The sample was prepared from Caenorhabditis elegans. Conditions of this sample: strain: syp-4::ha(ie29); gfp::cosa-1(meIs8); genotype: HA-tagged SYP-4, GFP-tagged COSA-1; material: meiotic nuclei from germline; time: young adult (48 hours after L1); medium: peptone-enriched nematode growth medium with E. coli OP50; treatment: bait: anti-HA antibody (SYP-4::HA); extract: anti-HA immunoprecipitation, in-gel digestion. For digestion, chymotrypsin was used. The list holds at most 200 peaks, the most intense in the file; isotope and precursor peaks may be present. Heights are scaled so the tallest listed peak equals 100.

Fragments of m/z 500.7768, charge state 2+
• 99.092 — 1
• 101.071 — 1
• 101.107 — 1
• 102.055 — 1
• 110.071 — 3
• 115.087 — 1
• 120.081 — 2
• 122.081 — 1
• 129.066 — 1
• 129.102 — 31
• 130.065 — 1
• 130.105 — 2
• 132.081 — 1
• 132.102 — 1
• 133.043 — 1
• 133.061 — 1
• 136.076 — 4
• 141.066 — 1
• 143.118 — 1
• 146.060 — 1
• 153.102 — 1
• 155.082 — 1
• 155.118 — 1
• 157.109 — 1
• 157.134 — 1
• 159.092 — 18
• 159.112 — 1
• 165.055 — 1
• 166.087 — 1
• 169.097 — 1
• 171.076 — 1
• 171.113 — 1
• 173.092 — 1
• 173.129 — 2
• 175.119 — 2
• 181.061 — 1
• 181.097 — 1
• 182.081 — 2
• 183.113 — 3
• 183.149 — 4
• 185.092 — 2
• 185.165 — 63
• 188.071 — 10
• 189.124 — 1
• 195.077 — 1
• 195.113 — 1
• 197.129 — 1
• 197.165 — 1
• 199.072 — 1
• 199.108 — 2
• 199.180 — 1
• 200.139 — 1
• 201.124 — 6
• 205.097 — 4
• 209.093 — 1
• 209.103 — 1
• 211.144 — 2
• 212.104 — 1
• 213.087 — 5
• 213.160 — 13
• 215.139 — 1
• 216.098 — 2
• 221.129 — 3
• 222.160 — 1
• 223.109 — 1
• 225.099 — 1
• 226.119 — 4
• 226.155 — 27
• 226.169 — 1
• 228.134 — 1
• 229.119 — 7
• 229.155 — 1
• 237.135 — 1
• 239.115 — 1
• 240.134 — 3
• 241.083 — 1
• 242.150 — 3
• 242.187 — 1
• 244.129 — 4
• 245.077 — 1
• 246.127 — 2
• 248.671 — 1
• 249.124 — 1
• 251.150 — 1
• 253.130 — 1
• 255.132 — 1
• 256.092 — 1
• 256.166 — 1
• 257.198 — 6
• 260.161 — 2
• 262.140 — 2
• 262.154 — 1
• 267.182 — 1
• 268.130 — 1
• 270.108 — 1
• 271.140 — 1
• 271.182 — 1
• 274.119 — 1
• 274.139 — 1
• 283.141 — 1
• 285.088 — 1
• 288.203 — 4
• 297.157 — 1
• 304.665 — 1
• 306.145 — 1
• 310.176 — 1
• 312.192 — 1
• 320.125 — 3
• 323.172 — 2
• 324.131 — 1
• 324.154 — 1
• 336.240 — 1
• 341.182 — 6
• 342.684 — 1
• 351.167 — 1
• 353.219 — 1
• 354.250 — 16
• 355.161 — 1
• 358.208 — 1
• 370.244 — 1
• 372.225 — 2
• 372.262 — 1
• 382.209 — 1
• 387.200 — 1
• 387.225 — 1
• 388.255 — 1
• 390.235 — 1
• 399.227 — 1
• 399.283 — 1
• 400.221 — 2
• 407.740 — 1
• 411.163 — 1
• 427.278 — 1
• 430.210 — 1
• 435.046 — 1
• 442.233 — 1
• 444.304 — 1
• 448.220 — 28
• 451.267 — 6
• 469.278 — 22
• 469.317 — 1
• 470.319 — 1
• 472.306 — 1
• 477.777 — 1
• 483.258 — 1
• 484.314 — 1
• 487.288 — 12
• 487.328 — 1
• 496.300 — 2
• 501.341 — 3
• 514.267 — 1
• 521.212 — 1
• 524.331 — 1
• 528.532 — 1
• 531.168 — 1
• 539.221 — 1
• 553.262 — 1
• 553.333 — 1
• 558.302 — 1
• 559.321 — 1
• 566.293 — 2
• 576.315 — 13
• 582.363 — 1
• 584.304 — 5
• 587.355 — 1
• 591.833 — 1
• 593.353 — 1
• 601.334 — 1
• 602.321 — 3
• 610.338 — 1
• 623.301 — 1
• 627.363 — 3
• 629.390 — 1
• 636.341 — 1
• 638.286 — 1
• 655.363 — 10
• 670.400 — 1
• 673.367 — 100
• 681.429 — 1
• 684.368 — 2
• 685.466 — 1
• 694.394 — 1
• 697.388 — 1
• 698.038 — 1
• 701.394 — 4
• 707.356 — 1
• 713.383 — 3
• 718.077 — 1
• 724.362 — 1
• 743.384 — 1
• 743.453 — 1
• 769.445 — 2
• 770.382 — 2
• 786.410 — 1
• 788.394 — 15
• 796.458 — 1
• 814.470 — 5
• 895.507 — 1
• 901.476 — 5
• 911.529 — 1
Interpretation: VIDPKKDW
P(correct): 0.99
Modifications: none; Molecular formula: C47H73N11O13; Error: +0.1 ppm; Bonds covered: 7 of 7; Source protein: Probable citrate synthase, mitochondrial (cts-1, P34575); Position in protein: 231-238; Specificity: one end was not made by the enzyme; Residues whose order the peaks leave open: none
Peak annotations: y5 (673.367), a2 (185.165), y3 (448.220), internal PK (226.155), internal DPKK (469.278), imm. W (159.092), internal PKK (354.250), y6 (788.394), b2 (213.160), y4 (576.315), y5-H2O (655.363), internal ID (229.119), internal KK (257.198), internal DPK (341.182), internal ID-CO (201.124), internal DP (213.087), y7 (901.476), y1 (205.097), internal KD (244.129), y2 (320.125), internal KKD (372.225), y6-H2O (770.382), internal DP-CO (185.092), y3-H2O (430.210), b6 (681.429), b7 (796.458), y4-H2O (558.302), imm. K (101.107), b3-H2O (310.176), b5 (553.333), y7-H2O^2+ (442.233)